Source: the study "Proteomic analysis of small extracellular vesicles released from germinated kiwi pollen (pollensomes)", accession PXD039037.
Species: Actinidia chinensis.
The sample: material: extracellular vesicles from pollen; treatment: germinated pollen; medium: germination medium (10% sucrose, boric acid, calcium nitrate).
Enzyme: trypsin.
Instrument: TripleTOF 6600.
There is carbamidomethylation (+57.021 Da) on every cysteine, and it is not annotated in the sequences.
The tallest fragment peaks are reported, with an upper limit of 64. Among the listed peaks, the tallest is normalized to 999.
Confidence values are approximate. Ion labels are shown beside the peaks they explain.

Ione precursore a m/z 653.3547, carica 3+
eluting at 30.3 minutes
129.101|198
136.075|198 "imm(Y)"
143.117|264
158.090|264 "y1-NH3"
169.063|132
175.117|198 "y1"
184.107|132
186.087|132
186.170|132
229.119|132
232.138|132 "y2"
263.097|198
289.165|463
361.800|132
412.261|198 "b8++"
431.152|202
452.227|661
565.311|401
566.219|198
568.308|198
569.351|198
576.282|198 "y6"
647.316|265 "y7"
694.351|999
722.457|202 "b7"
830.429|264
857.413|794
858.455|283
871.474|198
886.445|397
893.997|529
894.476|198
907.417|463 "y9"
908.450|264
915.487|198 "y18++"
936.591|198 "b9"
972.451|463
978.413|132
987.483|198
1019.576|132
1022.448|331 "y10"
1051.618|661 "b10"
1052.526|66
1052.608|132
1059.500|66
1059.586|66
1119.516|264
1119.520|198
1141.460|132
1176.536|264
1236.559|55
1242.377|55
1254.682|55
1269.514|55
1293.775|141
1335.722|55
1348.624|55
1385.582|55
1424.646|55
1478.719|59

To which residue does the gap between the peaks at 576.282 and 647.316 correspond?
The two peaks differ by 71.034; this matches alanine (A), residue mass 71.037.

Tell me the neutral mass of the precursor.
1957.042 Da = 3 × (m/z − 1.00728).

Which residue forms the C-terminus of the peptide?
The residue is arginine (R).

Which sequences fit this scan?
KPAVINVTIDPYAGAESGR
Est. probability: 90%